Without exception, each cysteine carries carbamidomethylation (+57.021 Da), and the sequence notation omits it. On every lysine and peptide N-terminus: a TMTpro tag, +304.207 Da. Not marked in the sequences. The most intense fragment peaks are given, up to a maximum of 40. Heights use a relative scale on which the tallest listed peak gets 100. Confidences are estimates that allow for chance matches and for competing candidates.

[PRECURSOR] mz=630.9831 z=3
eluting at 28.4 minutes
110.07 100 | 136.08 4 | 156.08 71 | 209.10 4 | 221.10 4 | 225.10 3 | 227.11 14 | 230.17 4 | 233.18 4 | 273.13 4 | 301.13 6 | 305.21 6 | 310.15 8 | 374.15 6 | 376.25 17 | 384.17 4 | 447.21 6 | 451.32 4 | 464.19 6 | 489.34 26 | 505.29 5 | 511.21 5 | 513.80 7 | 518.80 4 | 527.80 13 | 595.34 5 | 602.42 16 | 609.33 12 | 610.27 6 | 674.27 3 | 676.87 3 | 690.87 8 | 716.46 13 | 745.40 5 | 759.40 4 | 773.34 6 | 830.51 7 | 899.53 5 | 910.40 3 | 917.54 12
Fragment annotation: 156.08 is y1, 227.11 is y2, 374.15 is y3, 511.21 is y4, 674.27 is y5, 376.25 is b1, 489.34 is b2, 602.42 is b3, 716.46 is b4, 830.51 is b5, 917.54 is b6, 527.80 is b7^2, 609.33 is b8^2, 690.87 is b9^2, 759.40 is b10^2, 209.10 is y2-H2O, 310.15 is y3-CH4SO, 447.21 is y4-CH4SO, 610.27 is y5-CH4SO, 773.34 is y6-CH4SO, 910.40 is y7-CH4SO, 899.53 is b6-H2O, 518.80 is b7-H2O^2, 225.10 is internal SH, 273.13 is internal HY-CO, 301.13 is internal HY, 464.19 is internal HYY, 110.07 is H immonium, 136.08 is Y immonium, 305.21 is cleaved tag
Best candidate: ALLNNSHYYHM[+15.9949]AH, very strong
Mods: oxidation on M11
Formula: C78[13C]7H124N22[15N]2O23S
Monoisotopic mass: 1889.9167 Da
Share of listed intensity explained: 90%
Bond coverage: 12 of 12
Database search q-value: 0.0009
Protein match: Dihydrolipoyl dehydrogenase, mitochondrial (DLD, P09622)
Location: 90-102
Species: Homo sapiens
Stretches of unproven order: none

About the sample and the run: The sample was prepared from Homo sapiens. Experimental condition: material: cells; health: childhood B cell precursor acute lymphoblastic leukemia; extract: soluble protein after heat treatment; fraction: 55. The peptides come from proteins digested with trypsin. Spectra were recorded on Q Exactive HF using HCD fragmentation.